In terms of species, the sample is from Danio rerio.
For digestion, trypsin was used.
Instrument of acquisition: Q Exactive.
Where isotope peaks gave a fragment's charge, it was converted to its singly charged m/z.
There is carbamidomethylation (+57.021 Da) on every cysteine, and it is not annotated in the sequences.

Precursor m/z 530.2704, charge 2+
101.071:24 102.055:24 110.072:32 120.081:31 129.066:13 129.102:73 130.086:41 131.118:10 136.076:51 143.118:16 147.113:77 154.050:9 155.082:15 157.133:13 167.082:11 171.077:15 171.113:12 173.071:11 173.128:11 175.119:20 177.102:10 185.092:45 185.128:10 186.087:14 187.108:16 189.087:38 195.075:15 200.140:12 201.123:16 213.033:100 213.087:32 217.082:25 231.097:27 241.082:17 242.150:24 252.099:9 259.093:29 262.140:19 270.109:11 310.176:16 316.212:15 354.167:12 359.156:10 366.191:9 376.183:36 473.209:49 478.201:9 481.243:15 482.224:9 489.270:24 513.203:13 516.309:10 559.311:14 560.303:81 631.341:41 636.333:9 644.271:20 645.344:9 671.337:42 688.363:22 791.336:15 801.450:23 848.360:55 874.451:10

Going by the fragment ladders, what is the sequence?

The precursor appears at m/z 530.2704 with charge 2+; its neutral mass is 1058.526 Da.

The y series is read from the C-terminus and starts from water plus a proton (19.018):
y1 147.113: +128.095 = K
y2 262.140: +115.027 = D
y3 376.183: +114.043 = N
y4 489.270: +113.087 = L/I
y5 560.303: +71.033 = A
y6 688.363: +128.060 = Q
y7 801.450: +113.087 = L/I
From: last y ion; to: whole peptide (MH+); difference: 258.08 = possibly E + E

From these steps alone: (258.08 Da)LQALNDK. Each L may be isoleucine.

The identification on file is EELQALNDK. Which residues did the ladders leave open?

258.08: EE, 258.085 by calculation
Peptide mass: 1058.524 Da (calculated).

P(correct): 0.99
Assigned peaks:
ion	m/z
Q immonium	101.071
a(1)	102.055
y(1)-H2O	129.102
y(1)-NH3	130.086
y(1)	147.113
a(2)	231.097
b(2)-H2O	241.082
b(2)	259.093
y(2)	262.140
b(3)-H2O	354.167
y(3)-NH3	359.156
y(3)	376.183
b(4)-H2O	482.224
y(4)	489.270
y(5)	560.303
y(6)-NH3	671.337
y(6)	688.363
y(7)	801.450